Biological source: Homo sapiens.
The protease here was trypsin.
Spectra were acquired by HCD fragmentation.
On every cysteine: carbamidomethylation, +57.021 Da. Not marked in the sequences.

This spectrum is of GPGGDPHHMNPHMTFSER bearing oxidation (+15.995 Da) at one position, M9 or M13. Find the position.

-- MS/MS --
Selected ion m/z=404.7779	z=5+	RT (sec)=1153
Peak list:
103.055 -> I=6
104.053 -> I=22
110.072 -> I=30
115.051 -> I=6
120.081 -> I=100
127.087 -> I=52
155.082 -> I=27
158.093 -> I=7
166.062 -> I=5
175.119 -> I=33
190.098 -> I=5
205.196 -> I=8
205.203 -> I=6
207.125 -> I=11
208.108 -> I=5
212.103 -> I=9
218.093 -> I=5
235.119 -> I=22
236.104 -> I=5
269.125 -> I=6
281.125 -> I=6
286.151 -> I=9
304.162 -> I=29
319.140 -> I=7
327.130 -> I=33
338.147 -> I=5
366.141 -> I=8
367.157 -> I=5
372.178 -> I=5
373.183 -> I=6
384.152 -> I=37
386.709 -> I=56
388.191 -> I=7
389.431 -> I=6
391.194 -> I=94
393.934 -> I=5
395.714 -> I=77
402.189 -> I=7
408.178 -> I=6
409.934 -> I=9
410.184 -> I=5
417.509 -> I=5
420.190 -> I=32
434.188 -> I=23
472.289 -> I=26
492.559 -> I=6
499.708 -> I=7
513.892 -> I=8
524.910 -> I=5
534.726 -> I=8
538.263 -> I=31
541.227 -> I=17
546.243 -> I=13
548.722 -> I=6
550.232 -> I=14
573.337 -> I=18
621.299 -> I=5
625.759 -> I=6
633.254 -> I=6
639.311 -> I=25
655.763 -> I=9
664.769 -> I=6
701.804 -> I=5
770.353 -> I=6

The fragment evidence, b12+++ at 417.509, b12++ at 625.759 and y6+ at 770.353, agrees with M9 but not with M13. Modified at M9: GPGGDPHHM[Oxidation]NPHMTFSER.

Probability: 0.95
What each peak is: [(104.053, "imm M"), (110.072, "imm H"), (115.051, "int GG"), (120.081, "imm F"), (127.087, "a2+"), (155.082, "b2+"), (158.093, "y1-NH3+"), (175.119, "y1+"), (207.125, "int PH-CO"), (212.103, "b3+"), (235.119, "int PH"), (269.125, "b4+"), (286.151, "y2-H2O+"), (304.162, "y2+"), (327.130, "int PGGD"), (366.141, "b5-H2O+"), (372.178, "int PHH"), (373.183, "y3-H2O+"), (384.152, "b5+"), (391.194, "y3+"), (417.509, "b12+++"), (513.892, "y12+++"), (538.263, "y4+"), (546.243, "y13+++"), (548.722, "b11-NH3++"), (621.299, "y5-H2O+"), (625.759, "b12++"), (633.254, "int PHHM[Oxidation]N"), (639.311, "y5+"), (701.804, "y11++"), (770.353, "y6+")]